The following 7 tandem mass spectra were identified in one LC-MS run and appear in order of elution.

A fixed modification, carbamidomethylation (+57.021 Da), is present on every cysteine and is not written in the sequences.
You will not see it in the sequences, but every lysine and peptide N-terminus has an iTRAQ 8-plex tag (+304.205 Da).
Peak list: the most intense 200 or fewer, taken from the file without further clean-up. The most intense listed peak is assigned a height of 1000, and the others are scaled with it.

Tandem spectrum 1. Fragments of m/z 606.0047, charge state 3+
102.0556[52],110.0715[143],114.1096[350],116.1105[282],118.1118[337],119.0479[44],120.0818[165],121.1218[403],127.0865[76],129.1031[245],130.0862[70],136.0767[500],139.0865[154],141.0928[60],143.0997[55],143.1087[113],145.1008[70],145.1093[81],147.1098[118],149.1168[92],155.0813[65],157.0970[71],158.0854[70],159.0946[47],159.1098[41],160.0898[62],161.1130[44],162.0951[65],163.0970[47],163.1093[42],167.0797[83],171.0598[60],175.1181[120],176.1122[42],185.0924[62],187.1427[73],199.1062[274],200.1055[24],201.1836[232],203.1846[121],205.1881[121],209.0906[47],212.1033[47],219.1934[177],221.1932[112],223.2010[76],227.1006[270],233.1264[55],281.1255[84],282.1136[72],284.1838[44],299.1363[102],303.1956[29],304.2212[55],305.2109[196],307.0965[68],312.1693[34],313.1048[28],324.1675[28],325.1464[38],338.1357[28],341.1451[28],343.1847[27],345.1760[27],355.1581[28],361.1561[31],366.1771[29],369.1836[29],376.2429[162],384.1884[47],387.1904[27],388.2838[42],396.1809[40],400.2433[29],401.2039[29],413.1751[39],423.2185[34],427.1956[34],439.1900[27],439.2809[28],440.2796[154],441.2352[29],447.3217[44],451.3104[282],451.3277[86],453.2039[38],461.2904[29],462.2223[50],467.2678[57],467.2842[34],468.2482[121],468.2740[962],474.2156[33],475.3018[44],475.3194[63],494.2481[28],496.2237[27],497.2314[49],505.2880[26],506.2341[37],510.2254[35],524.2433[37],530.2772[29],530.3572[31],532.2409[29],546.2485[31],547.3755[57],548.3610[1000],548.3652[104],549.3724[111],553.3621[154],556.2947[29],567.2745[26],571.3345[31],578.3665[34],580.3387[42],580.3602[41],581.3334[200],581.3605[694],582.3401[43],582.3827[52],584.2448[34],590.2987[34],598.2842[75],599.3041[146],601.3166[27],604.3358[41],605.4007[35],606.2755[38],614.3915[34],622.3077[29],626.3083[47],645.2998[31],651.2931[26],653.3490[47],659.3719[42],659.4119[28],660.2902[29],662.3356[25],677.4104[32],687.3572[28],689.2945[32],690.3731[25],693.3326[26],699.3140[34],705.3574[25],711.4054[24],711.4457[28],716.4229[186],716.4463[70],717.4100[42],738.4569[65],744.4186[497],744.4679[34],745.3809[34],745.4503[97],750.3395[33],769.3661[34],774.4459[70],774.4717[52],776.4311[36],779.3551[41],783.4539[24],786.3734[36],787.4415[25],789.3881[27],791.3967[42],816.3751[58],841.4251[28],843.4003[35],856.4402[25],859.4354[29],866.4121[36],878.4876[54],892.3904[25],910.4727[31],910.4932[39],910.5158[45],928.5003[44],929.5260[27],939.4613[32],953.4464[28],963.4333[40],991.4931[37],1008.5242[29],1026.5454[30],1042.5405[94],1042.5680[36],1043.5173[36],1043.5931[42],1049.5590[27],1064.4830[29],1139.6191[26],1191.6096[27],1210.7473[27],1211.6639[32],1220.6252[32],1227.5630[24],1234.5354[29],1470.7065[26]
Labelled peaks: 451.3104 -> y1+ +K | 548.3652 -> y2+ +P | 677.4104 -> y3+ +E | 774.4717 -> y4+ +P | 468.2740 -> b1+ +Y | 581.3605 -> b2+ +L | 744.4186 -> b3+ +Y | 928.5003 -> b5+ +PS | 1042.5405 -> b6+ +N | 530.3572 -> y2-H2O+ | 910.4932 -> b5-H2O+ | 440.2796 -> a1+ | 553.3621 -> a2+ | 716.4229 -> a3+ | 341.1451 -> int. NPE | 102.0556 -> imm E | 136.0767 -> imm Y | 305.2109 -> intact tag | 114.1096 -> reporter | 116.1105 -> reporter | 118.1118 -> reporter | 121.1218 -> reporter
Best candidate: YLYPSNPEPK (99%)

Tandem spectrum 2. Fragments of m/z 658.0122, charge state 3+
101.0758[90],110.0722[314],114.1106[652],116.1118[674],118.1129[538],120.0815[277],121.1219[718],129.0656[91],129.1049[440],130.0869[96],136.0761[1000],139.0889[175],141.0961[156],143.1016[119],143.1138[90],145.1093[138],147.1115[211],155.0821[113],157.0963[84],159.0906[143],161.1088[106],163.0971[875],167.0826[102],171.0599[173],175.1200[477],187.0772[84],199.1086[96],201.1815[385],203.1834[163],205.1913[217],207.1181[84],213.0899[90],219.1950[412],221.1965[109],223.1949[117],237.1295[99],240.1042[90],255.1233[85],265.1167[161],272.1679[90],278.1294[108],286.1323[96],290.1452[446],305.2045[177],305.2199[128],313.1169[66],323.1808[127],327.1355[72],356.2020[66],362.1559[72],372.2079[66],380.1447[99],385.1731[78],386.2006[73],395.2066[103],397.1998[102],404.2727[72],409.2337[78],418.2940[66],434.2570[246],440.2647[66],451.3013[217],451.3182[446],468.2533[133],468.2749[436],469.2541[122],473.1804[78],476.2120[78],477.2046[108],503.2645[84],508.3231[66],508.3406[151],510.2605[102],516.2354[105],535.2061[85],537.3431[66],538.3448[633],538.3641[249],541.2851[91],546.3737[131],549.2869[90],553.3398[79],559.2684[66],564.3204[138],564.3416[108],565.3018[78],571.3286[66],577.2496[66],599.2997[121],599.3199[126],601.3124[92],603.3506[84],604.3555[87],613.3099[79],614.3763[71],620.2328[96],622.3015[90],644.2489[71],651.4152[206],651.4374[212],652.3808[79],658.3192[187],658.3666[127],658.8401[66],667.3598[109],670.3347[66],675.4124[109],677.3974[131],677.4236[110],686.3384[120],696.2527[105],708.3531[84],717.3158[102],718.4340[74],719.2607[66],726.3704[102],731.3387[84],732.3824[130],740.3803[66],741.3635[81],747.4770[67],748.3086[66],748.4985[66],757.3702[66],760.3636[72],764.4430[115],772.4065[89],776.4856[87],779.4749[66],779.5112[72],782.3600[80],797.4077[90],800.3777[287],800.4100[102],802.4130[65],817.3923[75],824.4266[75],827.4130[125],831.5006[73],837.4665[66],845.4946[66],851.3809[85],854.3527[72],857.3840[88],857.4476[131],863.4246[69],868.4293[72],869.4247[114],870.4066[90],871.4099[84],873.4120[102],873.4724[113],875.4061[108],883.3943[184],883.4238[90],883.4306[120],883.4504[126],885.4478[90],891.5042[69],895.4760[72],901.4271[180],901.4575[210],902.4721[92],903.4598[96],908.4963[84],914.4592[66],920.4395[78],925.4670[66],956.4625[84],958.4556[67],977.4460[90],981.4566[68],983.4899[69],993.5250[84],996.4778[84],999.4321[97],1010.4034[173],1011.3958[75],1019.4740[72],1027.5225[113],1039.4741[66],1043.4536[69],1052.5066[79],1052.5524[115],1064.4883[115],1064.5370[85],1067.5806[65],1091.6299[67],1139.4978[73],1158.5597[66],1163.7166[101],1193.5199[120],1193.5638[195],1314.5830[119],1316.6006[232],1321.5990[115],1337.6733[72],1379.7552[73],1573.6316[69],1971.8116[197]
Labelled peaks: 451.3182 -> y1+ +K | 538.3448 -> y2+ +S | 651.4374 -> y3+ +L | 779.4749 -> y4+ +Q | 468.2749 -> b1+ +Y | 599.3199 -> b2+ +M | 686.3384 -> b3+ +S | 800.3777 -> b4+ +N | 901.4271 -> b5+ +T | 1064.4883 -> b6+ +Y | 1193.5638 -> b7+ +E | 1321.5990 -> b8+ +Q | 891.5042 -> y5-NH3+ | 883.4306 -> b5-H2O+ | 571.3286 -> a2+ | 136.0761 -> imm Y | 114.1106 -> reporter | 116.1118 -> reporter | 118.1129 -> reporter | 121.1219 -> reporter
Best candidate: YMSNTYEQLSK (99%)

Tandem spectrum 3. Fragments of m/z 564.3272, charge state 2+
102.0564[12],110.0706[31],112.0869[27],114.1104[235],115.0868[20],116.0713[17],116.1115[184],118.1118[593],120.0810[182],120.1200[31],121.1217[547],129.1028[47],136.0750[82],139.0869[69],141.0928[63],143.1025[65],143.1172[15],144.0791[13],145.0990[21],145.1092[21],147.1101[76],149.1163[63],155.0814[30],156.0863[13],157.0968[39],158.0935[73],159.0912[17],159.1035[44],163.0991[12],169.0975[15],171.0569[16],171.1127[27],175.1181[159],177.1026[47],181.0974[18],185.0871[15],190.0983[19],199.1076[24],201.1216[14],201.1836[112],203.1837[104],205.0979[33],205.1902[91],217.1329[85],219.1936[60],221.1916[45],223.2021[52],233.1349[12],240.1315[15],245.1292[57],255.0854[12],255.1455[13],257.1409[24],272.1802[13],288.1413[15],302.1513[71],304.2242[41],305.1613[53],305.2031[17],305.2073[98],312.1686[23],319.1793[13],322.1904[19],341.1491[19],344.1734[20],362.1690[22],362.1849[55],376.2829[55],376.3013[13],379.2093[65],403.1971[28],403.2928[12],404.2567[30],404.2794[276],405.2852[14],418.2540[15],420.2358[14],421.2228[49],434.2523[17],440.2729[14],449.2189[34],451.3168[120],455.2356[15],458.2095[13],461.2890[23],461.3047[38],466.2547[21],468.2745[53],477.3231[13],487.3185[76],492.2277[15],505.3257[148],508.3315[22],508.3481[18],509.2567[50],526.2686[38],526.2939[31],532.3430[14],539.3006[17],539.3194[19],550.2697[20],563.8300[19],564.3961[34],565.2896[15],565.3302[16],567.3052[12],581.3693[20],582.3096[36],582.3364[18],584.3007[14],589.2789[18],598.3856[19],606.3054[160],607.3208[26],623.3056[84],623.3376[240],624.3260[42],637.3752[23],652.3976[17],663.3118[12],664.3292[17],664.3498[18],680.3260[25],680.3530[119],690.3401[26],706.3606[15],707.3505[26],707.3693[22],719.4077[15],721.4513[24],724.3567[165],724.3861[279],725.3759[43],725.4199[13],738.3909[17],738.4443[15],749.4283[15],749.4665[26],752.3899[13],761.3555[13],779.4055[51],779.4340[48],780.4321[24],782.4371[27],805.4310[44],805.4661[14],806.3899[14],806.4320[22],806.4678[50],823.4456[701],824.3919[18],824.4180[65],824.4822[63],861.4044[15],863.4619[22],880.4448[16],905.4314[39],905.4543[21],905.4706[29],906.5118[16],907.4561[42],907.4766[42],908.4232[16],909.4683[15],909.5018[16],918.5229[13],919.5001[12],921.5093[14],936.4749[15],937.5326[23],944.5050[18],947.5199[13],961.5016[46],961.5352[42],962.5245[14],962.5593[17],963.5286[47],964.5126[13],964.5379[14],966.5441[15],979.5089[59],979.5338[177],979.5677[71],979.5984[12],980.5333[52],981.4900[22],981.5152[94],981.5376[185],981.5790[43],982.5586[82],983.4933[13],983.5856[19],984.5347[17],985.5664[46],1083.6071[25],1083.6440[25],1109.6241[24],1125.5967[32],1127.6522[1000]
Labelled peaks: 175.1181 -> y1+ +R | 322.1904 -> y2+ +F | 379.2093 -> y3+ +G | 526.2686 -> y4+ +F | 623.3376 -> y5+ +P | 312.1686 -> y5++ | 724.3861 -> y6+ +T | 404.2794 -> b1+ +V | 505.3257 -> b2+ +T | 806.4678 -> b5+ +PFG | 158.0935 -> y1-NH3+ | 305.1613 -> y2-NH3+ | 362.1849 -> y3-NH3+ | 509.2567 -> y4-NH3+ | 606.3054 -> y5-NH3+ | 706.3606 -> y6-H2O+ | 707.3505 -> y6-NH3+ | 487.3185 -> b2-H2O+ | 376.2829 -> a1+ | 477.3231 -> a2+ | 1127.6522 -> precursor+ | 302.1513 -> int. PFG | 403.1971 -> int. TPFG | 449.2189 -> int. PFGF | 112.0869 -> imm R-NH3 | 114.1104 -> reporter | 116.1115 -> reporter | 118.1118 -> reporter | 120.1200 -> reporter | 121.1217 -> reporter | 405.2852 -> b1+ iso1
Best candidate: VTPFGFR (99%)

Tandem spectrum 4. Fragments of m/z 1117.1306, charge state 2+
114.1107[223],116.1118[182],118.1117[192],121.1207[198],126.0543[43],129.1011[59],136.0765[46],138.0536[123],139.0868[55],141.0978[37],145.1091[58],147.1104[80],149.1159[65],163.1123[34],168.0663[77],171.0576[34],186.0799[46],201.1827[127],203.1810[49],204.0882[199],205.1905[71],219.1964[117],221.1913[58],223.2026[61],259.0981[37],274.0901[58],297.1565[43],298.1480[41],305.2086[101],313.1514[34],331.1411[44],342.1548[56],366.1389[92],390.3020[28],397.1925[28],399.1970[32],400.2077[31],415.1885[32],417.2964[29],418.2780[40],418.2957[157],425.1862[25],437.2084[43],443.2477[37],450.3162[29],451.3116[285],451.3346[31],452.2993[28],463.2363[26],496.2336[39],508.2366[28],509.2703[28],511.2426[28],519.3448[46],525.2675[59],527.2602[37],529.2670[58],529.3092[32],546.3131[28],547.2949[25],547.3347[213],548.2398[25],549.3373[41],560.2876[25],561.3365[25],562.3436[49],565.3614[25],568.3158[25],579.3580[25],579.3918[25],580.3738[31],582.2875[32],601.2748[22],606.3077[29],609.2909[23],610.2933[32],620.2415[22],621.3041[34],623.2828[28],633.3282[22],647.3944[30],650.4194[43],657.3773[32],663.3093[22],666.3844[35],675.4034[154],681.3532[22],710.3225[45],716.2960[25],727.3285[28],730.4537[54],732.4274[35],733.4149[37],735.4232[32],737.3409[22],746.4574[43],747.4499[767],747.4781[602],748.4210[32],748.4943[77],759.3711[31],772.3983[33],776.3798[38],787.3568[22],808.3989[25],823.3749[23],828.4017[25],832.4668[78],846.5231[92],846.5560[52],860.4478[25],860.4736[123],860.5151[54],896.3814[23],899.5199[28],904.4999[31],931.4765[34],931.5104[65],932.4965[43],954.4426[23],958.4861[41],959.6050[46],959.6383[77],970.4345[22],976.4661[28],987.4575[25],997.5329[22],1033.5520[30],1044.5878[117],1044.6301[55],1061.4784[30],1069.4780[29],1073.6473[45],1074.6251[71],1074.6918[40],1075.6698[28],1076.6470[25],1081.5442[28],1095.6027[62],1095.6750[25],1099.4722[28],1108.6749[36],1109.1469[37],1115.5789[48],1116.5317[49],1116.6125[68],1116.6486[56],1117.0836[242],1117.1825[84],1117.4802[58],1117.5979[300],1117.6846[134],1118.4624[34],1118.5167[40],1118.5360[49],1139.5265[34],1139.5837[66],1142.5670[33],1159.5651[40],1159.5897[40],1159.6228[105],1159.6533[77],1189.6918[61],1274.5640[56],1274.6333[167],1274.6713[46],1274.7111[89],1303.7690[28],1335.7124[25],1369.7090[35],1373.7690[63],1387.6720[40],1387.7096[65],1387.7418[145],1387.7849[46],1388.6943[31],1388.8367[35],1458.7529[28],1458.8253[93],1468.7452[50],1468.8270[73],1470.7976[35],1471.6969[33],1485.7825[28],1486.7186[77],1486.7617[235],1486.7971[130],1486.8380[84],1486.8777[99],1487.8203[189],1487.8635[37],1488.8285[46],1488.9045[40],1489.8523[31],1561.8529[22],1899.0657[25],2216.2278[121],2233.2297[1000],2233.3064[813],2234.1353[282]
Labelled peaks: 451.3116 -> y1+ +K | 650.4194 -> y3+ +AQ | 747.4781 -> y4+ +P | 846.5231 -> y5+ +V | 959.6050 -> y6+ +L | 1074.6251 -> y7+ +D | 1189.6918 -> y8+ +D | 1373.7690 -> y10+ +AI | 418.2957 -> b1+ +L | 547.3347 -> b2+ +E | 675.4034 -> b3+ +Q | 732.4274 -> b4+ +G | 860.4736 -> b5+ +Q | 931.5104 -> b6+ +A | 1044.5878 -> b7+ +I | 1159.6228 -> b8+ +D | 1274.6713 -> b9+ +D | 1387.7418 -> b10+ +L | 1486.7971 -> b11+ +V | 562.3436 -> y2-NH3+ | 730.4537 -> y4-NH3+ | 529.3092 -> y7-NH3++ | 657.3773 -> b3-H2O+ | 1369.7090 -> b10-H2O+ | 390.3020 -> a1+ | 519.3448 -> a2+ | 647.3944 -> a3+ | 297.1565 -> int. PAQ | 305.2086 -> intact tag | 114.1107 -> reporter | 116.1118 -> reporter | 118.1117 -> reporter | 121.1207 -> reporter
Best candidate: LEQGQAIDDLVPAQK (99%)

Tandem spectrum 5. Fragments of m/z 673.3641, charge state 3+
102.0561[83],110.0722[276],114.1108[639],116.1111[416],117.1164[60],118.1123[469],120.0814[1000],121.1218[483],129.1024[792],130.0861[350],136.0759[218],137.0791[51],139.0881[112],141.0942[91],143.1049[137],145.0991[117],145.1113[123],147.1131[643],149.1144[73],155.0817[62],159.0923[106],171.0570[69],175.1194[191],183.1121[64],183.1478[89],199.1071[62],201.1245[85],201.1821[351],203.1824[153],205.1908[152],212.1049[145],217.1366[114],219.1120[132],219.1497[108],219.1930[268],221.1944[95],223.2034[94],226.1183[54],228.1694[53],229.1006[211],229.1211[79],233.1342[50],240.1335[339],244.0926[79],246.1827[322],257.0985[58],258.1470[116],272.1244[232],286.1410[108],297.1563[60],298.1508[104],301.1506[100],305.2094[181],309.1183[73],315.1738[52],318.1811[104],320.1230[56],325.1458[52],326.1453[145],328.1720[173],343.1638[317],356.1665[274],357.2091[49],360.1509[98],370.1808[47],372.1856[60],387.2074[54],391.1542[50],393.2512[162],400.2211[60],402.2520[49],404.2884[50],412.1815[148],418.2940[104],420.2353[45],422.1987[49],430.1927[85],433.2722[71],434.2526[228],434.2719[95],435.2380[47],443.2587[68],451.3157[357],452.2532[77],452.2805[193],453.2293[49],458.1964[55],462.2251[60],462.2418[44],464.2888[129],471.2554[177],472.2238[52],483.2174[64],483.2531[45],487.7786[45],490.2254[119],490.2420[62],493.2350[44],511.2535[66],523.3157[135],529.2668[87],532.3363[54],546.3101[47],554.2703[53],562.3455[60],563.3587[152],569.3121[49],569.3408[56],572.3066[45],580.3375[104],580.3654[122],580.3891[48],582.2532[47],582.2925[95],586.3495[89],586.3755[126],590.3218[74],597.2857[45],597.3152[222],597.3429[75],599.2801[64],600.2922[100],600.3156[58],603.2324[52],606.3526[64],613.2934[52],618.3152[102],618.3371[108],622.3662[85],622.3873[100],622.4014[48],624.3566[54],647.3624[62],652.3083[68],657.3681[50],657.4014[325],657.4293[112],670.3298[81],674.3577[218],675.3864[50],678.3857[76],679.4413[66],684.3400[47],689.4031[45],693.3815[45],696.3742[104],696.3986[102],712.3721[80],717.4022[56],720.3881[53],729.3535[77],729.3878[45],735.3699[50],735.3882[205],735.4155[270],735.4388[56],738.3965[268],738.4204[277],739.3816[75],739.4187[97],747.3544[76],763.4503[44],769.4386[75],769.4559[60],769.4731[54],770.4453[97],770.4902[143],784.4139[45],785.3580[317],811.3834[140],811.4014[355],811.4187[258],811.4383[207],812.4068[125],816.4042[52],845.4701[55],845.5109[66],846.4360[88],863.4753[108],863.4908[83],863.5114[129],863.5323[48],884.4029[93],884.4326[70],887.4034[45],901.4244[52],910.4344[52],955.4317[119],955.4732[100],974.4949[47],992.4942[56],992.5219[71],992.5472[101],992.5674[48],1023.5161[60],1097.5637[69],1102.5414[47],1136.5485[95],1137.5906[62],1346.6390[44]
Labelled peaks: 451.3157 -> y1+ +K | 622.3873 -> y3+ +GN | 769.4386 -> y4+ +F | 434.2526 -> b1+ +E | 597.3152 -> b2+ +Y | 696.3986 -> b3+ +V | 811.4187 -> b4+ +D | 1136.5485 -> b7+ +PNN | 784.4139 -> y11-NH3++ | 678.3857 -> b3-H2O+ | 569.3121 -> a2+ | 102.0561 -> imm E | 136.0759 -> imm Y | 305.2094 -> intact tag | 114.1108 -> reporter | 116.1111 -> reporter | 117.1164 -> reporter | 118.1123 -> reporter | 121.1218 -> reporter | 137.0791 -> imm Y iso1
Best candidate: EYVDPNNIFGNK (90%)

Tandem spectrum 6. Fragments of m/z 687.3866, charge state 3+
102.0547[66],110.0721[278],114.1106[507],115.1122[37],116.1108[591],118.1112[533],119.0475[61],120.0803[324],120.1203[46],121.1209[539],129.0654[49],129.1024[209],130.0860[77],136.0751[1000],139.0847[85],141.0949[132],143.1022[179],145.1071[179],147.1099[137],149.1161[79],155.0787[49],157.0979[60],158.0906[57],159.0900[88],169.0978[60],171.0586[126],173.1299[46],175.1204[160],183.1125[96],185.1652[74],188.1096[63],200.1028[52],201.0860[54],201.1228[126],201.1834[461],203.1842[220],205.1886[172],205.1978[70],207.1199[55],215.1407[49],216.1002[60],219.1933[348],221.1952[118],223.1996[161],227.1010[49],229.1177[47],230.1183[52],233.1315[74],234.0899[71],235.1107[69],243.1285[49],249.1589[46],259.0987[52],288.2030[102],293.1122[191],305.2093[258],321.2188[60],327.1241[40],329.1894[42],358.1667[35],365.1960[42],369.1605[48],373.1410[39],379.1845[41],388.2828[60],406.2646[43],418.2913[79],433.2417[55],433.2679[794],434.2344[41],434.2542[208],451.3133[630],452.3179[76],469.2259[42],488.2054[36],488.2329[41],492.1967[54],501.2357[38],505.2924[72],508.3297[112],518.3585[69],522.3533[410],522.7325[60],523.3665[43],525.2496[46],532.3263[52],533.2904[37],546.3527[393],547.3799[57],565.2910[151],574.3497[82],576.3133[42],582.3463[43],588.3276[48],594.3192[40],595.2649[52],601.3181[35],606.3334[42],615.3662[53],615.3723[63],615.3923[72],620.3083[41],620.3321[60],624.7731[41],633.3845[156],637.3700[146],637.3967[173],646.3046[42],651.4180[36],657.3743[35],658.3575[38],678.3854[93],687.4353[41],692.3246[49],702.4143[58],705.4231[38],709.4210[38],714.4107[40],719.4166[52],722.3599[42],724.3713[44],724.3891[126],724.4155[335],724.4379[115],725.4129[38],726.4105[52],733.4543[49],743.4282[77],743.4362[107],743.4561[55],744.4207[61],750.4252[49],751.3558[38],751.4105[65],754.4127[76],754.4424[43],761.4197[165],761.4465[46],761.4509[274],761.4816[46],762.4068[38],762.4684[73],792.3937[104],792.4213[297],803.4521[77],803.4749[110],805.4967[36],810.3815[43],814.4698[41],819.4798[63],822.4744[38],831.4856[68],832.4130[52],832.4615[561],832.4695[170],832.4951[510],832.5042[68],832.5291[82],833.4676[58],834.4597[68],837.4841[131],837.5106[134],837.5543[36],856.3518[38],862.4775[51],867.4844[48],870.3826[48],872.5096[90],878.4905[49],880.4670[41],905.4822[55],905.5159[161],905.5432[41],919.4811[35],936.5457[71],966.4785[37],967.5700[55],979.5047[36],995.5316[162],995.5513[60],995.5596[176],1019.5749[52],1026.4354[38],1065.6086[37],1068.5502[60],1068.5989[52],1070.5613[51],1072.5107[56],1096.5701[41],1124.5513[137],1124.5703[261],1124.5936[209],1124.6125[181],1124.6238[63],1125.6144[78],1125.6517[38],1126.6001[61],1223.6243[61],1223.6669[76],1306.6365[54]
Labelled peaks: 451.3133 -> y1+ +K | 522.3533 -> y2+ +A | 637.3700 -> y3+ +D | 724.4155 -> y4+ +S | 837.5106 -> y5+ +L | 1065.6086 -> y7+ +EV | 433.2679 -> b1+ +Q | 546.3527 -> b2+ +I | 633.3845 -> b3+ +S | 761.4509 -> b4+ +Q | 832.4951 -> b5+ +A | 995.5513 -> b6+ +Y | 1124.5936 -> b7+ +E | 1223.6669 -> b8+ +V | 819.4798 -> y5-H2O+ | 606.3334 -> y8-NH3++ | 615.3723 -> b3-H2O+ | 743.4362 -> b4-H2O+ | 744.4207 -> b4-NH3+ | 814.4698 -> b5-H2O+ | 518.3585 -> a2+ | 733.4543 -> a4+ | 102.0547 -> imm E | 136.0751 -> imm Y | 114.1106 -> reporter | 115.1122 -> reporter | 116.1108 -> reporter | 118.1112 -> reporter | 120.1203 -> reporter | 121.1209 -> reporter | 452.3179 -> y1+ iso1 | 725.4129 -> y4+ iso1
Best candidate: QISQAYEVLSDAK (99%)

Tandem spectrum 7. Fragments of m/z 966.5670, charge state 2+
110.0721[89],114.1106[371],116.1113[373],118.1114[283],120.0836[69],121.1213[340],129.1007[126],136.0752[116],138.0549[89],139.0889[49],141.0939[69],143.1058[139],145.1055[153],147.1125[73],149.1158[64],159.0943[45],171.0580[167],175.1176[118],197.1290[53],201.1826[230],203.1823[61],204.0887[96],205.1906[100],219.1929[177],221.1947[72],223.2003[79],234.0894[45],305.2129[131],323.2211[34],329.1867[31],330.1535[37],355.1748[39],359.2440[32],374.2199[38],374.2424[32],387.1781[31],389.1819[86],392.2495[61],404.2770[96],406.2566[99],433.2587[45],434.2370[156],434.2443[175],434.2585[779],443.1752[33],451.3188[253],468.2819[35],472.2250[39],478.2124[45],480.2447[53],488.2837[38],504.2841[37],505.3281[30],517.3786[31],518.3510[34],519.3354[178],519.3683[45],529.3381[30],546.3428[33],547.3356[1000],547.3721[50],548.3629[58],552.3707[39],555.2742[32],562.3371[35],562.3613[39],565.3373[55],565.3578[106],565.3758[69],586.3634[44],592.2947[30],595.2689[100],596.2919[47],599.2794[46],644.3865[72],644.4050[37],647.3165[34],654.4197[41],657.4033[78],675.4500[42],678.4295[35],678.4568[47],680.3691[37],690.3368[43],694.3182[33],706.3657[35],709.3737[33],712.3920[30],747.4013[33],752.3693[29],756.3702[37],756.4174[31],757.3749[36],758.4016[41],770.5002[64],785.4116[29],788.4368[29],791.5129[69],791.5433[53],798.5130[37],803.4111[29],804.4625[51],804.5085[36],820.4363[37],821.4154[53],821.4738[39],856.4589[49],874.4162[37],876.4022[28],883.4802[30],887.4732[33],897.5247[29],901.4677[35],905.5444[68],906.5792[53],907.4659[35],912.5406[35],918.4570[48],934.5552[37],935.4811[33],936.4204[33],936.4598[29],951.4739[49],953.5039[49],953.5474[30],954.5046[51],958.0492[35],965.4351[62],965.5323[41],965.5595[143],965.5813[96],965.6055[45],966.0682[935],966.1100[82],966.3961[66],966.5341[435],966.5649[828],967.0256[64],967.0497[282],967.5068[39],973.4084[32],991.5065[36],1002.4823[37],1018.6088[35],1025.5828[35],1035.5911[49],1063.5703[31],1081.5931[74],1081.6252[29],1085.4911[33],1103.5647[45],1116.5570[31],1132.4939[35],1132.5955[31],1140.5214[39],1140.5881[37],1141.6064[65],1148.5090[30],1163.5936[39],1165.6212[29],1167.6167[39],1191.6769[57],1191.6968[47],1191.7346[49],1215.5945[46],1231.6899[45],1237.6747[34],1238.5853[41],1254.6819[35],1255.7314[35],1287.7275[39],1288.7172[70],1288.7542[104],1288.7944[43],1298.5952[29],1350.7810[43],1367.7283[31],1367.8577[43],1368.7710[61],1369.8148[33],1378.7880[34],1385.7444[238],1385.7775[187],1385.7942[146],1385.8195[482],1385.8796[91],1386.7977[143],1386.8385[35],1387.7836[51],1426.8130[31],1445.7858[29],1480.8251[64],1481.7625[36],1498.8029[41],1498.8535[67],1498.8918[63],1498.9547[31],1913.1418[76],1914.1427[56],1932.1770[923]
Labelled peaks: 451.3188 -> y1+ +K | 565.3578 -> y2+ +N | 678.4568 -> y3+ +L | 791.5433 -> y4+ +L | 1035.5911 -> y6+ +ED | 1191.6968 -> y8+ +GV | 1288.7542 -> y9+ +P | 1385.7942 -> y10+ +P | 1498.8918 -> y11+ +L | 434.2585 -> b1+ +E | 547.3356 -> b2+ +L | 644.3865 -> b3+ +P | 897.5247 -> b6+ +PGV | 1141.6064 -> b8+ +ED | 1254.6819 -> b9+ +L | 1368.7710 -> y10-NH3+ | 529.3381 -> b2-H2O+ | 406.2566 -> a1+ | 519.3354 -> a2+ | 958.0492 -> precursor-NH3++ | 966.5649 -> precursor++ | 480.2447 -> int. PPGVE | 595.2689 -> int. PPGVED | 305.2129 -> intact tag | 114.1106 -> reporter | 116.1113 -> reporter | 118.1114 -> reporter | 121.1213 -> reporter | 1386.7977 -> y10+ iso1
Best candidate: ELPPGVEDLLNK (99%)

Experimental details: The sample was prepared from Felis catus. The sample: time: 7 days post-infection. The digestion used trypsin. MS used: TripleTOF 5600.